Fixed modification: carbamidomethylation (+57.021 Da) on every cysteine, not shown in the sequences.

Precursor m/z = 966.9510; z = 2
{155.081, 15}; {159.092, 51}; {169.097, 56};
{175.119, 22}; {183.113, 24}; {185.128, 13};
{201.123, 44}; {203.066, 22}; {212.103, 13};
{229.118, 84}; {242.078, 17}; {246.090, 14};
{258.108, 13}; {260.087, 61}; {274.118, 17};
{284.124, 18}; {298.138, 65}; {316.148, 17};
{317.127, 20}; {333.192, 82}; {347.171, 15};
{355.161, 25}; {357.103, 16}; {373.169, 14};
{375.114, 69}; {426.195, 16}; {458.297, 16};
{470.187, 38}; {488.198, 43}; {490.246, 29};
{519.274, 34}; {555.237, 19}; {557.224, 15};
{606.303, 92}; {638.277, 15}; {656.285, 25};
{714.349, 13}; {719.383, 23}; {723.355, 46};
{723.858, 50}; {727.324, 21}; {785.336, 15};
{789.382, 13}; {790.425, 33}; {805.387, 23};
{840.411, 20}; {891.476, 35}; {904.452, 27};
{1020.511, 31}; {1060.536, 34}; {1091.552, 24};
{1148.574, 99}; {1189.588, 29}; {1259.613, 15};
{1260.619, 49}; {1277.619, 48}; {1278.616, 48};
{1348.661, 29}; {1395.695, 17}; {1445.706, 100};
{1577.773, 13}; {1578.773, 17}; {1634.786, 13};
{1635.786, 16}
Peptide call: IDSGDPAEGAETAISWWK (high)
Chemical formula: C86H125N21O30
Calculated monoisotopic mass: 1931.8901 Da
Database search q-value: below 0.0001
Peak labels: 159.09 -> imm. W, 169.10 -> internal PA, 185.13 -> internal AI, 201.12 -> a2, 203.07 -> internal DS, 229.12 -> b2, 242.08 -> internal DSG-H2O, 258.11 -> internal AEG, 260.09 -> internal DSG, 274.12 -> internal SW, 284.12 -> internal DPA, 298.14 -> b3-H2O, 316.15 -> b3, 333.19 -> y2, 355.16 -> b4-H2O, 373.17 -> b4, 375.11 -> internal DSGD, 426.20 -> internal PAEGA, 470.19 -> b5-H2O, 488.20 -> b5, 519.27 -> y3, 555.24 -> internal PAEGAE, 606.30 -> y4, 638.28 -> b7-H2O, 656.29 -> b7, 714.35 -> y13-H2O 2+, 719.38 -> y5, 723.36 -> y13 2+, 723.86 -> y13 2+ M+1, 785.34 -> b8, 790.43 -> y6, 891.48 -> y7, 1020.51 -> y8, 1091.55 -> y9, 1148.57 -> y10, 1259.61 -> y11-H2O, 1277.62 -> y11, 1278.62 -> y11 M+1, 1348.66 -> y12, 1445.71 -> y13

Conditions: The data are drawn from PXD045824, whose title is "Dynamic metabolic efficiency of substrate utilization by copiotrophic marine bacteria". Species listed for the study: Alteromonas macleodii and Ruegeria pomeroyi DSS-3. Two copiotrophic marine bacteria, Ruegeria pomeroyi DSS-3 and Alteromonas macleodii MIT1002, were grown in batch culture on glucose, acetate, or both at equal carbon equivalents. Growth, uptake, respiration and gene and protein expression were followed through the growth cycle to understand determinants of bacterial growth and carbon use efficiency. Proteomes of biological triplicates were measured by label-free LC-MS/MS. Experimental condition: strain: DSS-3; material: cells; medium: glucose + acetate. Proteins were proteolysed with trypsin. Instrument used: Orbitrap Fusion.